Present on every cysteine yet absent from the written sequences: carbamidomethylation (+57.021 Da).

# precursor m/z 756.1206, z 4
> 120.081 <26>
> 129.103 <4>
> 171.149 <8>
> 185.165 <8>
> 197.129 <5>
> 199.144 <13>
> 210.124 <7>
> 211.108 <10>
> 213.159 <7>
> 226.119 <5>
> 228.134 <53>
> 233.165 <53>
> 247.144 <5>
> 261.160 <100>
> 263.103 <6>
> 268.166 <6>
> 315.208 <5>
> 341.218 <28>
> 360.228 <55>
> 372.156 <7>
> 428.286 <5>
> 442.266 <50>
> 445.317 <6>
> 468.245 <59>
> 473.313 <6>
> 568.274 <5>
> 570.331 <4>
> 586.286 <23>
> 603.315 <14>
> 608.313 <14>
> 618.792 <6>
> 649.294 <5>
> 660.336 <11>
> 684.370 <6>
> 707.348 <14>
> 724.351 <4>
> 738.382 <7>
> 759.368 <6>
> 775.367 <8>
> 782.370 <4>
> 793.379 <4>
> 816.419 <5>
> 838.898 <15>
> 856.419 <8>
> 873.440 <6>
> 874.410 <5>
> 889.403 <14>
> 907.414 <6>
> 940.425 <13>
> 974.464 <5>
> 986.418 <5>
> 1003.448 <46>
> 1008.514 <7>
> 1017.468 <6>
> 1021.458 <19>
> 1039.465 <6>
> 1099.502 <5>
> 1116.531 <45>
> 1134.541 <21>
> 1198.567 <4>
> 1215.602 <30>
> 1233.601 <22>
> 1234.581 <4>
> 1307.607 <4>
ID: DNFGGHVNVPQAAPVAPSAAFSQNSTNAPR 60%; something else 40%
Precursor neutral mass: 3020.453 Da
Ion assignments: {"120.08": "immonium F", "618.79": "b12^2+", "724.35": "y14^2+", "759.37": "y7", "940.43": "b9", "974.46": "y9", "1307.61": "b13"}

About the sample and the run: Digestion protease: trypsin. Method used for fragmentation: HCD.